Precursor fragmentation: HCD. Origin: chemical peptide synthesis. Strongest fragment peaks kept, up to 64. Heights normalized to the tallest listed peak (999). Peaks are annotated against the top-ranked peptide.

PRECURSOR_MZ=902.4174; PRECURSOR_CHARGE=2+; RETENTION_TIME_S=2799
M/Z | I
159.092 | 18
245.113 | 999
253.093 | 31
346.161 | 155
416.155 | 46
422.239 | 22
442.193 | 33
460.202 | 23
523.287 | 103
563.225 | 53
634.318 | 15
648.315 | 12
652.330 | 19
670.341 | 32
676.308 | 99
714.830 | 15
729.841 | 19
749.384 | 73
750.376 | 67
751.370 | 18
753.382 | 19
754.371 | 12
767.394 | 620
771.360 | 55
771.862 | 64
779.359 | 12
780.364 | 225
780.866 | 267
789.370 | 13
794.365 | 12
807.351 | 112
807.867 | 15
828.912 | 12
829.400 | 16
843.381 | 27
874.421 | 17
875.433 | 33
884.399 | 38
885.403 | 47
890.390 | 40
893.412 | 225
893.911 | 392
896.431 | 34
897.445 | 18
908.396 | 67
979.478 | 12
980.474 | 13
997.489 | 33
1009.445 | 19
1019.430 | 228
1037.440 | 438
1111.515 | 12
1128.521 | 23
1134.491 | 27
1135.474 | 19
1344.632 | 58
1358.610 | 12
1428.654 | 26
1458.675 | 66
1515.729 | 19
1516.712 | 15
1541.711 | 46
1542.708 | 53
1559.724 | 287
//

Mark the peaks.
245.113 (y_2) | 253.093 (b_2) | 346.161 (y_3) | 416.155 (b_3) | 422.239 (int PPLN) | 442.193 (y_4-H2O) | 460.202 (y_4) | 523.287 (int PPLNT) | 563.225 (b_4) | 648.315 (a_5) | 652.330 (y_6-H2O) | 670.341 (y_6) | 676.308 (b_5) | 729.841 (b_12²⁺) | 749.384 (y_7-H2O) | 767.394 (y_7) | 771.360 (b_13-H2O²⁺) | 771.862 (b_13-H2O²⁺ M+1) | 779.359 (a_6) | 780.364 (b_13²⁺) | 780.866 (b_13²⁺ M+1) | 807.351 (b_6) | 890.390 (b_7-H2O) | 893.412 (precursor-H2O²⁺) | 893.911 (precursor-NH3²⁺) | 896.431 (y_8) | 908.396 (b_7) | 979.478 (y_9-H2O) | 980.474 (y_9-H2O M+1) | 997.489 (y_9) | 1009.445 (a_8) | 1019.430 (b_8-H2O) | 1037.440 (b_8) | 1128.521 (y_10) | 1134.491 (b_9) | 1344.632 (b_11) | 1458.675 (b_12) | 1541.711 (b_13-H2O) | 1542.708 (b_13-NH3) | 1559.724 (b_13)

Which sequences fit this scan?
DHYFLMTEPPLNTPE
Est. probability: 99%

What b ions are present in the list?
b2, b3, b4, b5, b6, b7, b8, b9, b11, b12 and b13.